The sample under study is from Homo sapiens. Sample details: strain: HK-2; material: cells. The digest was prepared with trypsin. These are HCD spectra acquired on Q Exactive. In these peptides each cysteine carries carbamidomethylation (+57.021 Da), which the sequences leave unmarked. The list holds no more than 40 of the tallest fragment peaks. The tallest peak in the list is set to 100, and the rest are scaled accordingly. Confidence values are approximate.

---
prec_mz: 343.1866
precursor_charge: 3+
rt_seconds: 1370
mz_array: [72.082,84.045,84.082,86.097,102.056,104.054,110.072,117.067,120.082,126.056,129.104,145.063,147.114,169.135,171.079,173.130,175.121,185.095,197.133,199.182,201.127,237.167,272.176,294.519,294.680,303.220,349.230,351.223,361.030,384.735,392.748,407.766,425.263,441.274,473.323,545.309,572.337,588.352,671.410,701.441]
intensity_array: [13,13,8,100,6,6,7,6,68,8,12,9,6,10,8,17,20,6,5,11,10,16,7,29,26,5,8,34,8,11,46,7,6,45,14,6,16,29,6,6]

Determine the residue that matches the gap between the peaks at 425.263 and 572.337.
The residue matching the gap of 147.074 is phenylalanine (F), residue mass 147.068.

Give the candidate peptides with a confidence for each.
#1 SGDPVFHIR: 99%

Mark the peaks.
imm. L/I (86.097), imm. F (120.082), y_1 (175.121), y_4 (572.337), imm. V (72.082), y_6(2+) (384.735), b_2 (145.063), imm. H (110.072), y_3 (425.263), a_2 (117.067), y_5 (671.410)

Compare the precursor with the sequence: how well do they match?
The m/z calculates to 343.1822, so the error is +12.9 ppm.

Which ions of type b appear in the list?
b2.

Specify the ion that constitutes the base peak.
Peak m/z 86.097 -> imm. L/I: the immonium ion of leucine or isoleucine.

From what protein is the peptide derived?
SLIT-ROBO Rho GTPase-activating protein 1 (SRGAP1, Q7Z6B7), residues 196 to 204.